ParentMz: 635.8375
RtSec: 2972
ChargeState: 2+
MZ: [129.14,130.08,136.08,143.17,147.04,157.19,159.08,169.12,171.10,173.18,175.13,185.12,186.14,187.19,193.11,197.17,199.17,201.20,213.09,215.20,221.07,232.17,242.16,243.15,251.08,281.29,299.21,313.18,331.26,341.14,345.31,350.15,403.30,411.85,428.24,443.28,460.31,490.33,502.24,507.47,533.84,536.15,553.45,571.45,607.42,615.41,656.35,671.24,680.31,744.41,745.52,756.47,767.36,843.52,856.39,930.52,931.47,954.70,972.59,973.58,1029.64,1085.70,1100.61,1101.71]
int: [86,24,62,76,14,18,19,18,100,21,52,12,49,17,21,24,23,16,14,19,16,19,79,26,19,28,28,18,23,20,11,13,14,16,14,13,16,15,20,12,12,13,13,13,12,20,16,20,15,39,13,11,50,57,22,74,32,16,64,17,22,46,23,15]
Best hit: VAAVYSGYEALK
Chance of being right: 99%
Modified residues: none | Elemental formula: C59H91N13O18 | Precursor error: -0.0 ppm | Matched intensity: 42% | Cleavages seen: 8 of 11 | Observed mass: 1269.660 Da | Residues the ladder does not order: V1-A2, G7-Y8, A10-L11
Peak identities: 129.14: y1-H2O, 136.08: imm(Y), 143.17: a2, 147.04: y1, 171.10: b2, 242.16: b3, 313.18: a4 or y3-H2O, 331.26: y3, 341.14: b4 or y6^2, 443.28: y4-NH3, 460.31: y4, 680.31: y6, 767.36: y7, 930.52: y8, 931.47: y8 isotope, 1029.64: y9, 1100.61: y10, 1101.71: y10 isotope

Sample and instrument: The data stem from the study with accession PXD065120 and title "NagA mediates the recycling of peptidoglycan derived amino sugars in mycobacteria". This sample is of Mycolicibacterium smegmatis origin. Sample details: material: whole cells; medium: Middlebrook 7H9; time: mid-exponential phase (OD600 0.8); genotype: wild type. Enzyme used for proteolysis: trypsin. Acquisition instrument: Orbitrap Fusion. The fragment scans are low resolution (about ±0.5 m/z).